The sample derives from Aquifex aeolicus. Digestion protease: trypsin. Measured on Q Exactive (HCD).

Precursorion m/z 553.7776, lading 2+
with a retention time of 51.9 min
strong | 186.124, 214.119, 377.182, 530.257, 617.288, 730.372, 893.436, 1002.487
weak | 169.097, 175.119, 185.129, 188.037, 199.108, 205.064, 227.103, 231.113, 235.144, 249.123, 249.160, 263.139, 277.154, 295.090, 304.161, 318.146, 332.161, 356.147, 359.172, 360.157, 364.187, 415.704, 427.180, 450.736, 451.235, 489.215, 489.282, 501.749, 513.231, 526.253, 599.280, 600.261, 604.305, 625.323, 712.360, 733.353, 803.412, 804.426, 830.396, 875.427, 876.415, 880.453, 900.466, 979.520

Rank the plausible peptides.
1. NVYLSPEER, probability 99%

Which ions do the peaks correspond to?
175.119: y1, 186.124: a2, 199.108: int. PE-CO, 214.119: b2, 227.103: int. PE, 235.144: int. VY-CO, 249.160: int. YL-CO, 263.139: int. VY, 277.154: int. YL, 304.161: y2, 356.147: int. PEE, 359.172: b3-H2O, 360.157: b3-NH3, 364.187: int. YLS, 377.182: b3, 513.231: y4-NH3, 530.257: y4, 599.280: y5-H2O, 600.261: y5-NH3, 617.288: y5, 712.360: y6-H2O, 730.372: y6, 875.427: y7-H2O, 876.415: y7-NH3, 893.436: y7

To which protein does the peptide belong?
Pantothenate synthetase (panC, O67891), residues 189 to 197.

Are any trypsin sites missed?
None present.